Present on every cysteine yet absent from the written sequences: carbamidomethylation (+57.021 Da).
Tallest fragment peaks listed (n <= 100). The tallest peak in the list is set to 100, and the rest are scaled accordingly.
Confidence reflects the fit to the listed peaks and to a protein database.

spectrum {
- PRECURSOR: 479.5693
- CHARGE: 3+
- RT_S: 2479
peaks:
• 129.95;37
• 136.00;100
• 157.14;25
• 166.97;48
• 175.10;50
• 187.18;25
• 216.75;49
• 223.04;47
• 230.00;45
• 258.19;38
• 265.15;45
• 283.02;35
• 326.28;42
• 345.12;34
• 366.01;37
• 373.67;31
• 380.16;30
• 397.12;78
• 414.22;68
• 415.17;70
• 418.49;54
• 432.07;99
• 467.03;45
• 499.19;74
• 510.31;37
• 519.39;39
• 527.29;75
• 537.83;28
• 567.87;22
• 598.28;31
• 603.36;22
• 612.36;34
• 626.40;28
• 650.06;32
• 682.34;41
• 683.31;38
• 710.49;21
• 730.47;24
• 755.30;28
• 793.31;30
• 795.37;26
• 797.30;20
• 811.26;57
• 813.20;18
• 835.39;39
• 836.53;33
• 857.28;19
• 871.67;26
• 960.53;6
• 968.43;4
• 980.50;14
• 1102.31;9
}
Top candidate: KGNNIVEYSPCR (high)
Mods: only the fixed ones
Elemental formula: C60H97N19O20S
Monoisotopic mass: 1435.6878 Da
Bond coverage: 8 of 11
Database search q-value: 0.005
From protein: Integrin alpha V (itgav, Q3LTM3)
Taxon: Danio rerio
Residues the ladder does not order: K1-N4
Peaks accounted for: {"136.00": "imm Y", "157.14": "y1-H2O", "175.10": "y1", "216.75": "y3++", "414.22": "b4", "432.07": "y3", "519.39": "y4", "527.29": "b5", "626.40": "b6 or y10++", "682.34": "y5", "755.30": "b7", "793.31": "y6-H2O", "811.26": "y6", "1102.31": "b10"}

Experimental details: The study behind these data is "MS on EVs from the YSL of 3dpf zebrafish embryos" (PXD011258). In terms of species, the sample is from Danio rerio. Embryos dissociated with collagenase I; exosomes isolated from supernatant by ultracentrifugation; GFP-trap enrichment; nanoLC C18 100 min gradient on Orbitrap Fusion, HCD with ion trap MS2. Proteins were subjected to digestion with trypsin. The peptide ions were fragmented by HCD; the mass spectrometer was LTQ Orbitrap. Fragments were measured at unit resolution, so match them within 0.5 m/z.